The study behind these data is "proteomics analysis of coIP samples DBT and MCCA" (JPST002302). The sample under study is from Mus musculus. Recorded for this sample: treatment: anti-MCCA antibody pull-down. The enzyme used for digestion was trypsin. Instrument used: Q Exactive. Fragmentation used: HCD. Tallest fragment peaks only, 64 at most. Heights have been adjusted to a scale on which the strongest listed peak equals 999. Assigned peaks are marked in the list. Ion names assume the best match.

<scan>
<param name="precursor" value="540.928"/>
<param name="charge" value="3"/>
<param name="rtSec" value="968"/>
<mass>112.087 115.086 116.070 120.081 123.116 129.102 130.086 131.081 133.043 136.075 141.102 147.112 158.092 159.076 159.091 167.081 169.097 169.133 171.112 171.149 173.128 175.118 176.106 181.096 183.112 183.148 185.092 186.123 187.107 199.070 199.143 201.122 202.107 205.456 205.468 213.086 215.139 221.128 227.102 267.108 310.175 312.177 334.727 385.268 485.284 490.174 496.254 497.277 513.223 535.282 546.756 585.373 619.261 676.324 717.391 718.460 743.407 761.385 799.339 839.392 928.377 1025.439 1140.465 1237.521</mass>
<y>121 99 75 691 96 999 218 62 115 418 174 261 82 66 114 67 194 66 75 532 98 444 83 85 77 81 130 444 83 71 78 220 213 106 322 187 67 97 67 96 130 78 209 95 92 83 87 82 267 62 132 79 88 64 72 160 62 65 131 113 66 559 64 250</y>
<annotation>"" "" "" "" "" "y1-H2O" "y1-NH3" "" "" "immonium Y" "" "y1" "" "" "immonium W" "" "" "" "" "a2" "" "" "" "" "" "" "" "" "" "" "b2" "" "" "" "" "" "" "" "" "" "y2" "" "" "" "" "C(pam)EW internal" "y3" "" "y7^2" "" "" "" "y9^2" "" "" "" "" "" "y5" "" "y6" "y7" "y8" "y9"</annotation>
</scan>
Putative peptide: VVGKPDPEC(pam)EWYK
Match probability: 0.75
Precursor neutral mass: 1619.762 Da